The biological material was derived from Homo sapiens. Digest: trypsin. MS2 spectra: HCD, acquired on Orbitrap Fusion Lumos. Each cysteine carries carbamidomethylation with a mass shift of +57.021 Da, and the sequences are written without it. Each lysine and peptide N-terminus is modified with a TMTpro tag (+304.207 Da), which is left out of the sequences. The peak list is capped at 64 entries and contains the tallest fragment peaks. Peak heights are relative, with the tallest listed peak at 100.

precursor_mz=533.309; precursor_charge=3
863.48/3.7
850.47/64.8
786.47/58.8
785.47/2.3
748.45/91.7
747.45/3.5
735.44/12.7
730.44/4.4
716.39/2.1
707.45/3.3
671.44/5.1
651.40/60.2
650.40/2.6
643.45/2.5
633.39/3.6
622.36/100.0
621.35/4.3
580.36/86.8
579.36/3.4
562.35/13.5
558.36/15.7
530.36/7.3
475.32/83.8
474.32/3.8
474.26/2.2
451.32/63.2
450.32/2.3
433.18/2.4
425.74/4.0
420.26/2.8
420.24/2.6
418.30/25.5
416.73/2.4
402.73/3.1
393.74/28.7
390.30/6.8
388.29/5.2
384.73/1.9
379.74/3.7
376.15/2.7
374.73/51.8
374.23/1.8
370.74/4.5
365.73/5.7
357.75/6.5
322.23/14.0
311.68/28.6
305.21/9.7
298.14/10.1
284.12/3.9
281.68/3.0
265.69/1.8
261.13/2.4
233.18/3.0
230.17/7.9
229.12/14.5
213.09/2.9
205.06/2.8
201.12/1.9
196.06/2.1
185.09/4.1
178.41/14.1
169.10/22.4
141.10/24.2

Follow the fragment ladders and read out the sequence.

For precursor m/z 533.309 and charge 3+: neutral mass 1596.905 Da.

y-ion series, C-terminus onward, starting at 19.018 (water plus a proton):
y1 451.32: +432.30 = K(+304.21)
y2 580.36: +129.04 = E
y3 651.40: +71.04 = A
y4 748.45: +97.05 = P
y5 863.48: +115.03 = D
Remaining mass between the last y ion and MH+: 734.43 = a gap of unknown composition

Reading from the N-terminal end, the b series starts at a proton (1.007):
b1 418.30: +417.29 = L/I with the terminal +304.21
b2 475.32: +57.02 = G
b3 622.36: +147.04 = M(+15.99)
b4 735.44: +113.08 = L/I
b5 850.47: +115.03 = D

LGM[+15.9949]LDPAEK matches; calculated mass 1596.904 Da. Note that the steps do not separate L from I.

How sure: high, 99%
Fragment matches:
451.32  y1 +K
580.36  y2 +E
651.40  y3 +A
748.45  y4 +P
374.73  y4 2+
863.48  y5 +D
418.30  b1 +L
475.32  b2 +G
622.36  b3 +M[+15.9949]
735.44  b4 +L
850.47  b5 +D
562.35  y2-H2O
281.68  y2-H2O 2+
633.39  y3-H2O
730.44  y4-H2O
365.73  y4-H2O 2+
558.36  b3-CH4SO
671.44  b4-CH4SO
786.47  b5-CH4SO
390.30  a1
707.45  a4
141.10  internal-PA-CO
169.10  internal-PA
185.09  internal-DP-CO
201.12  internal-LD-CO
205.06  internal-GM[+15.9949]
213.09  internal-DP
229.12  internal-LD
261.13  internal-M[+15.9949]L
284.12  internal-DPA
298.14  internal-PAE
376.15  internal-M[+15.9949]LD
433.18  internal-GM[+15.9949]LD
305.21  cleaved tag